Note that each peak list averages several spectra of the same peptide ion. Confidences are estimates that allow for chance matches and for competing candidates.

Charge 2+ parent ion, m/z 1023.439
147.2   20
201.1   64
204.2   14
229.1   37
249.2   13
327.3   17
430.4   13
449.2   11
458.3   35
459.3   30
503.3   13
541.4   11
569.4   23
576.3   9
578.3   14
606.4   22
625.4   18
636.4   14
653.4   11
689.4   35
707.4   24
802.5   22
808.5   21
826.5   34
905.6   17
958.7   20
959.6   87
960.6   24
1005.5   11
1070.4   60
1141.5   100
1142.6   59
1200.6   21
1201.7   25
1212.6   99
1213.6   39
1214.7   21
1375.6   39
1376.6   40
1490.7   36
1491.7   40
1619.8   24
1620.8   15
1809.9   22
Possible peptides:
1) VVDLEDYAAEDEEYEEK: high
Explained intensity: 49%
Annotation: 147.2 y1 +K, 826.5 y6, 1070.4 y8 +ED, 1141.5 y9 +A, 1212.6 y10 +A, 1375.6 y11 +Y, 1490.7 y12 +D, 1619.8 y13 +E, 905.6 b8, 808.5 y6-H2O, 653.4 b6-H2O, 1142.6 y9 isotope, 1213.6 y10 isotope, 1376.6 y11 isotope, 1491.7 y12 isotope, 1620.8 y13 isotope

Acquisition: The biological material was derived from Zea mays. These are HCD spectra. Low-resolution MS/MS; allow 0.5 m/z on fragment masses.